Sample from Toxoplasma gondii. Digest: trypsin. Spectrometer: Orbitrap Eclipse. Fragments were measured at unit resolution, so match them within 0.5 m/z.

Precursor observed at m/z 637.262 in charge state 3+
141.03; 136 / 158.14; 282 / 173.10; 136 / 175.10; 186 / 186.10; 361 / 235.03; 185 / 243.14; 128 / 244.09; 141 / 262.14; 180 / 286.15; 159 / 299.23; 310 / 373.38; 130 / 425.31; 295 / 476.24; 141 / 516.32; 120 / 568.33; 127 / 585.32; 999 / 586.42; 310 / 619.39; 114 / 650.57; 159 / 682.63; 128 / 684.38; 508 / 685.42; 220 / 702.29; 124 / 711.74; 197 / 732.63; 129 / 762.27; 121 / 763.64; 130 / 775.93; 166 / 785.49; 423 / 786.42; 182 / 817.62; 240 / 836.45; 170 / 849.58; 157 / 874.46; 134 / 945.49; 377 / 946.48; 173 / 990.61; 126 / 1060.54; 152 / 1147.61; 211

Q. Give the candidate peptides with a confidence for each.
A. NALETSM[Oxidation]SDC[Carbamidomethyl]TVC[Carbamidomethyl]YSR
How sure: 0.99

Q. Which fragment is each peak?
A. 158.14 is a2 or y1-17; 175.10 is y1; 186.10 is b2; 262.14 is y2; 299.23 is b3; 425.31 is y3; 568.33 is y4-17; 585.32 is y4; 586.42 is y4 13C; 684.38 is y5; 685.42 is y5 13C; 785.49 is y6; 786.42 is y6 13C; 945.49 is y7; 946.48 is y7 13C; 1060.54 is y8; 1147.61 is y9

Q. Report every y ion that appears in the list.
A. y1, y2, y3, y4, y5, y6, y7, y8 and y9.

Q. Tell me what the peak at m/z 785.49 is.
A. Identity of m/z 785.49: y6 - the last 6 residues (TVCYSR), charge 1+.

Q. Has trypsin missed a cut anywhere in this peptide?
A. No, none.